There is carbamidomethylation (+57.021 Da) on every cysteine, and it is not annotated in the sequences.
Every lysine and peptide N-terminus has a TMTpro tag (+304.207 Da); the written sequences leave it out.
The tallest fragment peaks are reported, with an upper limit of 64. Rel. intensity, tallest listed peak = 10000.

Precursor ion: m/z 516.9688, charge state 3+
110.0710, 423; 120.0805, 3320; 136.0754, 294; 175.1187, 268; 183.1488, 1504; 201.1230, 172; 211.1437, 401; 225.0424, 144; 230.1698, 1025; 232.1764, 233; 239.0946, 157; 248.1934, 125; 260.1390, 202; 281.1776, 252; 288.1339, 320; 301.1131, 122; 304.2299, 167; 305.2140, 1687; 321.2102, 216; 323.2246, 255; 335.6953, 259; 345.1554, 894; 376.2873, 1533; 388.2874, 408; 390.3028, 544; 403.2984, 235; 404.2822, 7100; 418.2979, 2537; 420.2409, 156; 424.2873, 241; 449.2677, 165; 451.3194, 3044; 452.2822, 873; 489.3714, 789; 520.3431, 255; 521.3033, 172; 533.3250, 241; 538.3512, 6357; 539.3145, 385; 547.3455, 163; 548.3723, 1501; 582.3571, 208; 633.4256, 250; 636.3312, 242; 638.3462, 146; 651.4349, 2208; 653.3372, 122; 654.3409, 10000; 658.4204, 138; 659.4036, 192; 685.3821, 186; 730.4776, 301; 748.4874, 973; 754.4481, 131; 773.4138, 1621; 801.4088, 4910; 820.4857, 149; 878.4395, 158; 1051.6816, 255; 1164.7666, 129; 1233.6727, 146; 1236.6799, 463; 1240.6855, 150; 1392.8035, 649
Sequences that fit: {"FSDFPLSK": "99%"}
Mods: only the fixed ones; Mass error: +0.1 ppm; Intensity explained: 62%; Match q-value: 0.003; Protein's organism: Mus musculus; Precursor neutral mass: 1547.885 Da
Peak identities: imm F at 120.0805, int PL-CO at 183.1488, int LS at 201.1230, int PL at 211.1437, tag ion at 305.2140, a(1) at 424.2873, y(1) at 451.3194, b(1) at 452.2822, y(2)-H2O at 520.3431, b(2)-H2O at 521.3033, y(2) at 538.3512, b(2) at 539.3145, y(3)-H2O at 633.4256, b(3)-H2O at 636.3312, y(3) at 651.4349, b(3) at 654.3409, y(4)-H2O at 730.4776, y(4) at 748.4874, a(4) at 773.4138, b(4) at 801.4088

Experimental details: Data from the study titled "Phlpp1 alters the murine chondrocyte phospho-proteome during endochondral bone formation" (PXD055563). The sample analysed here came from Mus musculus. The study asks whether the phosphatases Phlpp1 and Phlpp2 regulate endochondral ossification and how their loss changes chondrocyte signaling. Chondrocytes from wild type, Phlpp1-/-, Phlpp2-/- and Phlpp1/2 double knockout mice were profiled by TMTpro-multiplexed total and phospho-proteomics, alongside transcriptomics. Recorded for this sample: material: chondrocytes; extract: total protein (unenriched); fraction: 03. Cleavage enzyme: trypsin. The experiment used Orbitrap Fusion Lumos as its mass spectrometer.